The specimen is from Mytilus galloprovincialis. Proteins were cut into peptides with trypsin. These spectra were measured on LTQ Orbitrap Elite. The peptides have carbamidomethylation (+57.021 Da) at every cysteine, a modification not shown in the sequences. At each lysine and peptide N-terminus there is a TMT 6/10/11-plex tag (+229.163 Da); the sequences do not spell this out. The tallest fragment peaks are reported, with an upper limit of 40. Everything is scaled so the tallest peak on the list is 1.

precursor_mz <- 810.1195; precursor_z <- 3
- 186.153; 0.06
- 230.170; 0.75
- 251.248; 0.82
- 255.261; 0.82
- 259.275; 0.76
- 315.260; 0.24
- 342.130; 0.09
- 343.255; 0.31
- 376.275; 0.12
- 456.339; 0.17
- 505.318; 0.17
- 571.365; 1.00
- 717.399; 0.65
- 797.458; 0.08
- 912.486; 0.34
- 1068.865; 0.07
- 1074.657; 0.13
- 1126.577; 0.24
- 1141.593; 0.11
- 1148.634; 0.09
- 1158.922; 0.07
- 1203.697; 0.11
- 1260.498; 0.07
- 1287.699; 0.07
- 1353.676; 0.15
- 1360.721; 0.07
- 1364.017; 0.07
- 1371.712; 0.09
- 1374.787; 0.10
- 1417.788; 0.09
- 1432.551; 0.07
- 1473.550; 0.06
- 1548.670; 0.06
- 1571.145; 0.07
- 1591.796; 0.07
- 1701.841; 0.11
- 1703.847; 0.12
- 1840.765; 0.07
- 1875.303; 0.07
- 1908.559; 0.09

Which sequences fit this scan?
LLDPEDVDVEKPDEK
Estimated probability: 0.99
Also possible: none found

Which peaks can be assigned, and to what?
- 230.170: tag ion
- 315.260: a1
- 342.130: int(DPE)
- 343.255: b1
- 376.275: y1
- 456.339: b2
- 505.318: y2
- 571.365: b3
- 717.399: y4
- 797.458: b5
- 912.486: b6
- 1074.657: y5
- 1126.577: b8
- 1203.697: y6
- 1417.788: y8

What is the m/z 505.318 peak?
Assignment for m/z 505.318: y2, i.e. the last 2 residues (EK), charge 1+.